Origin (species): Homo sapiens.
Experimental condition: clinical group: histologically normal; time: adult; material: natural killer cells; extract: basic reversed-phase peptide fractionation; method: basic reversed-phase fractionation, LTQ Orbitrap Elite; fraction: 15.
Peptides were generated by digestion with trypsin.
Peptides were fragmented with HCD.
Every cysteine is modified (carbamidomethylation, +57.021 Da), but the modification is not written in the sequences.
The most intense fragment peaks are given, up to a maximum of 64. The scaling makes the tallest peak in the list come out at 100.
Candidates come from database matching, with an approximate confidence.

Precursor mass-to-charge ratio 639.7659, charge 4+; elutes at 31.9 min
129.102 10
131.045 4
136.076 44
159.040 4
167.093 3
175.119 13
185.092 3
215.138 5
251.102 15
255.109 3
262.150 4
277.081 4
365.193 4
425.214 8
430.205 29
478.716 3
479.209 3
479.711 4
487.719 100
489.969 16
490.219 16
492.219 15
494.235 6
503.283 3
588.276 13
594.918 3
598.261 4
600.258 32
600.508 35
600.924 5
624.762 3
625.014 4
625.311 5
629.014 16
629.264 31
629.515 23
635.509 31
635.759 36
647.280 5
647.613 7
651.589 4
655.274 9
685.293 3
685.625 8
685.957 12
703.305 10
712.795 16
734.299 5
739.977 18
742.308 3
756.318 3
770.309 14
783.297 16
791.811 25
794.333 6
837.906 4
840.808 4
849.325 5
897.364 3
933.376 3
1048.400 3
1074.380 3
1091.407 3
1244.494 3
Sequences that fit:
1) (+43.01)-DYYDRGYDRGYDDRDYYSR - 99%
Formula: C110H146N32O40
Theoretical neutral mass: 2555.0374 Da
Intensity explained: 64%
Taxon: Homo sapiens
Order taken from the database: Y2-R5, G6-D8, G10-Y11
Fragment assignments: 487.719: y7++ | 136.076: imm Y | 635.759: prec-NH3++++ isotope | 600.508: y18++++ isotope | 600.258: y18++++ | 635.509: prec-NH3++++ | 430.205: y6++ | 791.811: b12++ | 783.297: b12-NH3++ | 251.102: internal-YS | 492.219: internal-YDRG | 588.276: y4 | 175.119: y1 | 703.305: y5 | 655.274: y10++ | 425.214: y3 | 849.325: b13++ | 734.299: b11++ | 600.924: y14+++ | 262.150: y2 | 840.808: b13-NH3++ | 131.045: a1 | 598.261: internal-YYDR | 479.711: y7-NH3++ isotope | 159.040: b1 | 1091.407: b8 | 479.209: y7-NH3++ | 685.293: y5-H2O | 1074.380: b8-NH3 | 478.716: y7-H2O++